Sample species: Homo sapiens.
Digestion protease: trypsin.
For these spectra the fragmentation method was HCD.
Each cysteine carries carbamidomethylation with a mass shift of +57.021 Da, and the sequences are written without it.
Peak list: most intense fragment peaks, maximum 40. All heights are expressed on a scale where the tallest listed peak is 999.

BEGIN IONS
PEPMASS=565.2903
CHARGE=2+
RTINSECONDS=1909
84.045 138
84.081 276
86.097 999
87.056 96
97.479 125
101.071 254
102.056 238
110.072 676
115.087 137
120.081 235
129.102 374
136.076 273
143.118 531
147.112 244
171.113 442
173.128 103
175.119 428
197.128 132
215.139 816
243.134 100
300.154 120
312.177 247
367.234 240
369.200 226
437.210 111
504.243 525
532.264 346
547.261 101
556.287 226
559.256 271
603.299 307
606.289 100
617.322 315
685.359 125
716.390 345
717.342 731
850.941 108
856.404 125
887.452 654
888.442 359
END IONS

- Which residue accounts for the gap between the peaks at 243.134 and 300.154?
  The interval measures 57.020 and matches glycine (G), residue mass 57.021.

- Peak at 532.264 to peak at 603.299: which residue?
  Gap: 71.035 | Match: alanine (A) | Residue mass: 71.037

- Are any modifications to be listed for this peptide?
  The answer is no.

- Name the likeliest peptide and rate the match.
  EIGINAYGHR
Confidence in the match: 0.99

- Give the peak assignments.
  imm. L/I: 86.097
a2: 215.139
y6: 717.342
imm. H: 110.072
y8: 887.452
int IG-CO: 143.118
int IG: 171.113
y1: 175.119
y4: 532.264
y5: 603.299
imm. Y: 136.076
y2: 312.177
a1: 102.056
parent-H2O++: 556.287
y3: 369.200
imm. E-H2O: 84.045
b3: 300.154
b2: 243.134
imm. N: 87.056

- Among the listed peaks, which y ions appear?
  y1, y2, y3, y4, y5, y6 and y8.

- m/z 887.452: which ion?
  For m/z 887.452, the assignment is y8: the last 8 residues (GINAYGHR), charge 1+.

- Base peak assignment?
  It is imm. L/I at m/z 86.097: the immonium ion of leucine or isoleucine.

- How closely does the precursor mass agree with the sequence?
  That is an error of -1.4 ppm, since the calculated m/z is 565.2911.